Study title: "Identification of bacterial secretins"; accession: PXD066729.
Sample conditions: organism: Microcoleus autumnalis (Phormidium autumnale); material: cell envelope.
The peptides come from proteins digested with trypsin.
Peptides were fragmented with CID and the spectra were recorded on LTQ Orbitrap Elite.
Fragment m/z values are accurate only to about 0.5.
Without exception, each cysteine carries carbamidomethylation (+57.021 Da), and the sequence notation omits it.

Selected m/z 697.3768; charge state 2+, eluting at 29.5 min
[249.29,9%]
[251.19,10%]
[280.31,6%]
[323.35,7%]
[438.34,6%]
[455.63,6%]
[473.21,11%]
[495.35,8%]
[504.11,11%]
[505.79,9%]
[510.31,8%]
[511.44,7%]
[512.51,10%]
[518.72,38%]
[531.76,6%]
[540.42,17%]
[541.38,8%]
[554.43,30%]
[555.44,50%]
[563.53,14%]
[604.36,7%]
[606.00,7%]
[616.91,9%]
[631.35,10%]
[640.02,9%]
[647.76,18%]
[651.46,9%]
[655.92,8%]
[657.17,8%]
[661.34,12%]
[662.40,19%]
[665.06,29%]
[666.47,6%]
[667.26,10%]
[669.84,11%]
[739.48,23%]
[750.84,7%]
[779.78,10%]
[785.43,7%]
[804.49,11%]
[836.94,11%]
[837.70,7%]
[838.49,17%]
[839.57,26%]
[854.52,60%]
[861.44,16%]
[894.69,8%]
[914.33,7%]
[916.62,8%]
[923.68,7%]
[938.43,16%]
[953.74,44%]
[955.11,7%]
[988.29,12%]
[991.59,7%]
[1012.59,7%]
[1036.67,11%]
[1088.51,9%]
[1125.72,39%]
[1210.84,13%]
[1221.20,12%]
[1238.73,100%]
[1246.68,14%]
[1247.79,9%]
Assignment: RPVSN(deam)AIDVTALH, 98%
Mods: deamidation on N5; Monoisotopic mass: 1392.7361 Da; Mass error: +2.1 ppm; Share of listed intensity explained: 43%; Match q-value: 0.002; Precursor neutral mass: 1392.739 Da
Ions assigned: 251.19 -> y_2-H2O, 323.35 -> y_3-NH3, 512.51 -> y_10-H2O 2+, 540.42 -> y_5, 541.38 -> y_5 iso1, 555.44 -> b_5, 563.53 -> b_11 2+, 739.48 -> b_7, 839.57 -> y_8, 854.52 -> b_8, 953.74 -> b_9, 1036.67 -> b_10-H2O, 1125.72 -> b_11, 1238.73 -> b_12